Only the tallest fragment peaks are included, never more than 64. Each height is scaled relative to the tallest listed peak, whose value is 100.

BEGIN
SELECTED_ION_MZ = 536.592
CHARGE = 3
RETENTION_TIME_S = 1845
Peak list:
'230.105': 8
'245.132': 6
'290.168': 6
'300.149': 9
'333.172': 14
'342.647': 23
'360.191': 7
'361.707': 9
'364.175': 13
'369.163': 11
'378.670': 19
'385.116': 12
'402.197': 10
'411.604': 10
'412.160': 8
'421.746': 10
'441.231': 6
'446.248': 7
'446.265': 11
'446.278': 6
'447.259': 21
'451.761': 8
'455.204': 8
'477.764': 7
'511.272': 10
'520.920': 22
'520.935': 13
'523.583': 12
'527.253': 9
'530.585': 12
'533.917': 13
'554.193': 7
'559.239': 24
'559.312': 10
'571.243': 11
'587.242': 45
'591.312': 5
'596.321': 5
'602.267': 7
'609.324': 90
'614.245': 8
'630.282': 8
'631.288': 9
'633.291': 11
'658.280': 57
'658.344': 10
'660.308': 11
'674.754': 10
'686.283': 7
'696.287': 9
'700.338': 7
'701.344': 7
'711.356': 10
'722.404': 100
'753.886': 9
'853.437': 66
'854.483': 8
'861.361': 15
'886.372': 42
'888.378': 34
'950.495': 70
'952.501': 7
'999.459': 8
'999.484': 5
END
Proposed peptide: GERDEAPMLYIGEK
ID confidence: high
Next best: none in contention
Mods: none; Calculated monoisotopic mass: 1606.7661 Da; Explained intensity: 55%; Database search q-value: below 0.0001; Protein: Fructose-1,6-bisphosphatase (glpX, A0A0H3C840)
Peak labels: 333.172 y3 | 446.265 y4 | 609.324 y5 | 722.404 y6 | 361.707 y6^2+ | 853.437 y7 | 950.495 y8 | 511.272 y9^2+ | 711.356 y12^2+ | 587.242 b5 | 658.280 b6 | 886.372 b8 | 999.459 b9 | 591.312 y5-18 | 369.163 b7-18^2+ | 630.282 a6 | 530.585 precursor-18^3+ | 245.132 int. ML | 447.259 int. LYIG

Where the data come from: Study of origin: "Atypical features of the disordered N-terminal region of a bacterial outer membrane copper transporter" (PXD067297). Organism(s): Caulobacter vibrioides NA1000. Sample conditions: strain: NA1000; medium: PYE. Digest: trypsin. The measurements were made on timsTOF Pro.